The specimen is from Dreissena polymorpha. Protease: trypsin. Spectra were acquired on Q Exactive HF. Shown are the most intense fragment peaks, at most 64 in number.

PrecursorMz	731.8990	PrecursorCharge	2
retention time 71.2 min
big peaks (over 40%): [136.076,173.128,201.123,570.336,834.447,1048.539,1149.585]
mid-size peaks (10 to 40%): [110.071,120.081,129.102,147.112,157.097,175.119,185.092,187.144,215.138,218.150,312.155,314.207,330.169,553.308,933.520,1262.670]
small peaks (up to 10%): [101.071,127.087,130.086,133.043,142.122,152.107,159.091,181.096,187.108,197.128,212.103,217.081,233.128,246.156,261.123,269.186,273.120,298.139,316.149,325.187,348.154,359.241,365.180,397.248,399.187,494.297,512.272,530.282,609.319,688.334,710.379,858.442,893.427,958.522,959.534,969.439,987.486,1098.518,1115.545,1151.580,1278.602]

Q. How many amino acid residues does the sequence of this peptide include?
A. Its length is 13 residues.

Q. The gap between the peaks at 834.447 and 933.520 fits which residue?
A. Spacing 99.073 -> valine (V), residue mass 99.068.

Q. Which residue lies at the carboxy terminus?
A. Arginine [R].

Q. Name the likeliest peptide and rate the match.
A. SILTN(+0.98)VTYPNLAR
Estimated confidence: 99%

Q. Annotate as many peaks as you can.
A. Imm-Y 136.076; a2 173.128; y1 175.119; int. LT-CO 187.144; int. LT-H2O 197.128; b2 201.123; int. PN 212.103; int. LT 215.138; int. TN(+0.98) 217.081; int. YP-CO 233.128; y2 246.156; int. YP 261.123; int. TN(+0.98)V-H2O 298.139; b3 314.207; int. TN(+0.98)V 316.149; int. PNL 325.187; y3 359.241; b4-H2O 397.248; b5-H2O 512.272; b5 530.282; y5-NH3 553.308; y5 570.336; y7 834.447; y8 933.520; y9 1048.539; y10 1149.585; y11 1262.670

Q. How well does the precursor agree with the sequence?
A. theoretical_mz=731.8986; error=+0.5 ppm.

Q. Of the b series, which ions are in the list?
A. b2, b3 and b5.

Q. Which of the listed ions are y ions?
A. y1, y2, y3, y5, y7, y8, y9, y10 and y11.

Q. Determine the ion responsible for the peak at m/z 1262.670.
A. The ion y11 accounts for m/z 1262.670: the last 11 residues (LTNVTYPNLAR), charge 1+.